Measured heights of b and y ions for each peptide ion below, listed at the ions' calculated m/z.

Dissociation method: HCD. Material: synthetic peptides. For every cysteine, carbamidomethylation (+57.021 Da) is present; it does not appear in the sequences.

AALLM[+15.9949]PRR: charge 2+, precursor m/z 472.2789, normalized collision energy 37
143.081|43 b2
175.119|100 y1
256.166|93 b3
288.158|2 y4^2
344.700|4 y5^2
369.250|67 b4
385.223|5 b7^2
401.242|4 y6^2
428.273|37 y3
436.760|4 y7^2
516.285|2 b5
575.308|5 y4
688.392|6 y5
769.439|2 b7

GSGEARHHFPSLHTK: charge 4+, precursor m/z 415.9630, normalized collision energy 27
145.061|26 b2
147.113|36 y1
193.113|8 y3^2
248.160|15 y2
322.843|18 y8^3
341.698|39 y6^2
385.219|17 y3
415.232|31 y7^2
416.694|31 b8^2
420.563|3 y10^3
444.242|9 y11^3
483.761|11 y8^2
487.257|43 y12^3
490.228|15 b9^2
498.303|6 y4
505.580|4 b14^3
506.264|93 y13^3
535.274|29 y14^3
582.271|4 b11^2
585.336|11 y5
630.341|4 y10^2
638.813|5 b12^2
682.388|100 y6
695.322|14 b7
829.457|11 y7

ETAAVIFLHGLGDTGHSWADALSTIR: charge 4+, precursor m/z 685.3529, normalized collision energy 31
175.119|17 y1
231.098|21 b2
288.203|5 y2
302.135|12 b3
373.172|9 b4
389.251|9 y3
472.240|3 b5
472.241|3 y13^3
476.283|40 y4
585.324|2 b6
589.367|19 y5
605.335|1 b12^2
628.823|21 y11^2
631.978|65 y18^3
657.333|8 y12^2
660.404|43 y6
669.673|29 y19^3
707.857|41 y13^2
713.372|10 b14^2
718.696|58 y20^3
732.393|2 b7
756.390|100 y21^3
765.371|5 y14^2
775.431|45 y7
789.413|54 y22^3
793.882|31 y15^2
813.092|32 y23^3
836.771|27 y24^3
846.468|59 y8
850.424|13 y16^2
853.928|6 b17^2
870.454|21 y25^3
878.934|89 y17^2
947.464|83 y18^2
1004.006|24 y19^2
1032.547|45 y9
1039.557|3 b10
1075.519|2 b21^2
1077.540|22 y20^2
1119.579|52 y10
1134.082|4 y21^2
1183.616|2 y22^2
1256.638|3 y11
1313.660|3 y12
1414.707|4 y13
1586.756|3 y15
1756.861|1 y17

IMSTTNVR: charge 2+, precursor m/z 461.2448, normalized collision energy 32
175.119|34 y1
245.132|4 b2
274.187|8 y2
339.182|2 y6^2
404.703|4 y7^2
489.278|7 y4
534.259|12 b5
590.326|6 y5
677.358|46 y6
808.398|100 y7

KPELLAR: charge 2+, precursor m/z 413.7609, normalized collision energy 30
175.119|8 y1
226.155|6 b2
246.156|2 y2
349.713|28 y6^2
355.198|1 b3
359.240|5 y3
468.282|1 b4
472.324|20 y4
581.366|1 b5
601.367|26 y5
652.403|1 b6
698.420|100 y6

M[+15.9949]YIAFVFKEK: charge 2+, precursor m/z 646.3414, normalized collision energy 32
147.113|13 y1
311.106|59 b2
404.250|21 y3
424.190|78 b3
434.750|2 y7^2
491.292|4 y8^2
495.227|8 b4
551.319|36 y4
572.824|2 y9^2
642.296|4 b5
650.387|23 y5
741.364|4 b6
797.456|42 y6
868.493|100 y7
888.432|1 b7
981.577|56 y8
1144.640|10 y9

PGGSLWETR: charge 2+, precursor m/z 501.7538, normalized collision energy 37
155.081|17 b2
175.119|12 y1
212.103|10 b3
276.167|29 y2
299.135|9 b4
405.209|6 y3
412.219|1 b5
591.289|20 y4
704.373|10 y5
727.341|1 b7
791.405|8 y6
848.426|25 y7
905.448|100 y8

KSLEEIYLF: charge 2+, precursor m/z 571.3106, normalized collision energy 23
166.086|60 y1
279.170|40 y2
329.218|1 b3
350.697|1 b6^2
432.229|12 b7^2
442.234|7 y3
458.261|2 b4
488.771|8 b8^2
555.318|2 y4
587.304|4 b5
684.360|1 y5
700.388|28 b6
863.451|100 b7
976.535|89 b8

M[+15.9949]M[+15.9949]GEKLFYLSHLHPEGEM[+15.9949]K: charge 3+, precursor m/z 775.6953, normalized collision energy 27
147.113|32 y1
294.148|28 y2
295.078|16 b2
480.212|18 y4
481.142|11 b4
547.258|18 y9^2
609.255|16 y5
685.318|30 b11^2
706.308|100 y6
728.848|12 y12^2
741.860|45 b12^2
802.382|26 y13^2
810.389|38 b13^2
843.367|39 y7
858.915|25 b14^2
858.924|25 y14^2
922.972|14 y15^2
923.437|27 b15^2
956.451|17 y8
1016.004|25 y17^2
1016.469|43 b17^2
1032.453|11 b8
1093.510|12 y9
1232.569|14 b10

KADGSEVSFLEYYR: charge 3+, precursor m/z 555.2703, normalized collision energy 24
175.119|7 y1
200.139|1 b2
251.126|1 y3^2
294.635|1 b6^2
315.166|1 b3
315.648|1 y4^2
338.182|11 y2
344.169|2 b7^2
372.188|16 b4
372.190|16 y5^2
387.685|11 b8^2
445.724|9 y6^2
459.220|2 b5
461.219|2 b9^2
489.240|3 y7^2
501.246|46 y3
517.761|4 b10^2
538.774|1 y8^2
582.283|2 b11^2
588.262|30 b6
630.288|100 y4
663.814|1 b12^2
687.331|25 b7
743.372|57 y5
774.363|28 b8
890.441|16 y6
921.431|38 b9
977.473|14 y7
1034.515|5 b10
1076.541|1 y8
1163.558|2 b11
1326.621|1 b12